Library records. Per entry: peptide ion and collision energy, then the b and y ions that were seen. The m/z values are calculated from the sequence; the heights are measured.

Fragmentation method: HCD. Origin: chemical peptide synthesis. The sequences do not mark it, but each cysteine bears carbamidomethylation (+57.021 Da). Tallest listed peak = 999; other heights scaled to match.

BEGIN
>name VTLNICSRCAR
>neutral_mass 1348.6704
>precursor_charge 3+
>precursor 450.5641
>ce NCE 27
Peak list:
> mz:175.119 int:30 y1
> mz:201.123 int:100 b2
> mz:405.179 int:40 y6 2+
> mz:461.721 int:80 y7 2+
> mz:518.742 int:380 y8 2+
> mz:575.284 int:999 y9 2+
> mz:625.808 int:869 y10 2+
END

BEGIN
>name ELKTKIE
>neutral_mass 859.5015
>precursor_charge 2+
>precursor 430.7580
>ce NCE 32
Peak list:
> mz:148.060 int:999 y1
> mz:243.134 int:80 b2
> mz:261.145 int:240 y2
> mz:309.695 int:150 y5 2+
> mz:357.231 int:150 b6 2+
> mz:366.237 int:110 y6 2+
> mz:371.229 int:160 b3
> mz:389.239 int:210 y3
> mz:472.277 int:160 b4
> mz:490.287 int:529 y4
> mz:600.372 int:90 b5
> mz:618.382 int:589 y5
> mz:713.456 int:60 b6
> mz:731.466 int:70 y6
END

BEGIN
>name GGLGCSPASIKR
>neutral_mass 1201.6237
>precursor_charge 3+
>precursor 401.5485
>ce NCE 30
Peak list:
> mz:115.050 int:60 b2
> mz:175.119 int:150 y1
> mz:228.134 int:70 b3
> mz:252.169 int:20 y4 2+
> mz:285.156 int:30 b4
> mz:287.687 int:30 y5 2+
> mz:303.214 int:60 y2
> mz:336.214 int:549 y6 2+
> mz:379.730 int:400 y7 2+
> mz:416.298 int:60 y3
> mz:459.745 int:130 y8 2+
> mz:488.256 int:500 y9 2+
> mz:503.330 int:240 y4
> mz:544.798 int:30 y10 2+
> mz:574.367 int:190 y5
> mz:671.420 int:999 y6
> mz:758.452 int:519 y7
> mz:975.504 int:20 y9
END

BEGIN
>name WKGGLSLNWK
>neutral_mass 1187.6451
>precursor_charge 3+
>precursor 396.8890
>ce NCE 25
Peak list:
> mz:147.113 int:100 y1
> mz:224.121 int:20 y3 2+
> mz:271.658 int:20 b5 2+
> mz:280.663 int:100 y4 2+
> mz:315.182 int:20 b2
> mz:324.179 int:120 y5 2+
> mz:333.192 int:290 y2
> mz:409.232 int:20 y7 2+
> mz:428.737 int:20 b8 2+
> mz:429.224 int:60 b4
> mz:447.235 int:999 y3
> mz:501.790 int:280 y9 2+
> mz:542.309 int:110 b5
> mz:560.319 int:529 y4
> mz:629.341 int:220 b6
> mz:647.351 int:569 y5
> mz:742.425 int:10 b7
> mz:760.435 int:10 y6
> mz:817.457 int:20 y7
> mz:856.468 int:20 b8
> mz:874.478 int:40 y8
END

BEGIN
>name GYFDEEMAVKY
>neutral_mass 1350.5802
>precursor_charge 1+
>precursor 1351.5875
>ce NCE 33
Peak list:
> mz:221.092 int:360 b2
> mz:310.176 int:999 y2
> mz:409.245 int:290 y3
> mz:480.282 int:390 y4
> mz:483.187 int:509 b4
> mz:611.322 int:350 y5
> mz:612.230 int:519 b5
> mz:741.273 int:759 b6
> mz:872.313 int:380 b7
> mz:943.350 int:879 b8
> mz:1042.419 int:470 b9
END

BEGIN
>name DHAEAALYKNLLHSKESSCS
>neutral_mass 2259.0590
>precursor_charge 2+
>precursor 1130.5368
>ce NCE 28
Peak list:
> mz:253.093 int:333 b2
> mz:324.130 int:333 b3
> mz:453.173 int:333 b4
> mz:524.210 int:333 b5
> mz:595.247 int:666 b6
> mz:697.282 int:166 y6
> mz:708.331 int:500 b7
> mz:784.314 int:666 y7
> mz:846.447 int:333 b15 2+
> mz:871.394 int:333 b8
> mz:910.968 int:500 b16 2+
> mz:921.373 int:500 y8
> mz:954.484 int:166 b17 2+
> mz:998.000 int:166 b18 2+
> mz:1004.494 int:500 y18 2+
> mz:1034.457 int:166 y9
> mz:1073.023 int:999 y19 2+
> mz:1078.016 int:500 b19 2+
> mz:1339.700 int:166 b12
END

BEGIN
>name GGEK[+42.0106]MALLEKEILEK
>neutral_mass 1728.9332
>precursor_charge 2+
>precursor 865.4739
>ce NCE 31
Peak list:
> mz:115.050 int:30 b2
> mz:147.113 int:310 y1
> mz:244.093 int:180 b3
> mz:276.155 int:380 y2
> mz:389.239 int:400 y3
> mz:414.198 int:859 b4
> mz:502.324 int:220 y4
> mz:545.239 int:290 b5
> mz:614.816 int:100 b11 2+
> mz:616.276 int:410 b6
> mz:631.366 int:210 y5
> mz:658.878 int:70 y11 2+
> mz:671.358 int:30 b12 2+
> mz:729.360 int:320 b7
> mz:743.931 int:360 y12 2+
> mz:759.461 int:360 y6
> mz:792.421 int:20 b14 2+
> mz:808.452 int:110 y13 2+
> mz:836.963 int:30 y14 2+
> mz:842.444 int:200 b8
> mz:888.504 int:529 y7
> mz:971.487 int:110 b9
> mz:1001.588 int:729 y8
> mz:1099.582 int:60 b10
> mz:1114.672 int:679 y9
> mz:1185.709 int:999 y10
> mz:1228.624 int:330 b11
> mz:1316.749 int:679 y11
> mz:1341.708 int:290 b12
> mz:1454.792 int:150 b13
> mz:1486.855 int:30 y12
> mz:1583.835 int:60 b14
END

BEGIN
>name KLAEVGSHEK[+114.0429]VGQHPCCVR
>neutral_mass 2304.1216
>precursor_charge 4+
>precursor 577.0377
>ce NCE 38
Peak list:
> mz:175.119 int:90 y1
> mz:242.186 int:50 b2
> mz:346.154 int:280 y5 2+
> mz:414.684 int:80 y6 2+
> mz:434.218 int:70 y3
> mz:507.224 int:60 y8 2+
> mz:540.921 int:80 y12 3+
> mz:556.758 int:50 y9 2+
> mz:569.932 int:60 y13 3+
> mz:588.939 int:80 y14 3+
> mz:594.249 int:160 y4
> mz:621.962 int:100 y15 3+
> mz:677.827 int:70 y10 2+
> mz:685.388 int:40 b7
> mz:688.655 int:80 y17 3+
> mz:691.301 int:999 y5
> mz:726.349 int:40 y18 3+
> mz:742.348 int:90 y11 2+
> mz:810.878 int:70 y12 2+
> mz:828.360 int:150 y6
> mz:854.394 int:40 y13 2+
> mz:882.904 int:170 y14 2+
> mz:932.439 int:90 y15 2+
> mz:1013.440 int:150 y8
> mz:1112.509 int:60 y9
END

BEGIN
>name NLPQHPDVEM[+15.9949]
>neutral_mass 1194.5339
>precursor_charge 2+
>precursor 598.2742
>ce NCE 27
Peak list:
> mz:166.053 int:220 y1
> mz:228.134 int:180 b2
> mz:295.096 int:50 y2
> mz:325.187 int:10 b3
> mz:394.164 int:10 y3
> mz:484.711 int:420 y8 2+
> mz:541.253 int:20 y9 2+
> mz:590.305 int:40 b5
> mz:606.244 int:180 y5
> mz:743.303 int:70 y6
> mz:802.384 int:10 b7
> mz:871.361 int:10 y7
> mz:901.453 int:40 b8
> mz:968.414 int:999 y8
> mz:1030.495 int:100 b9
END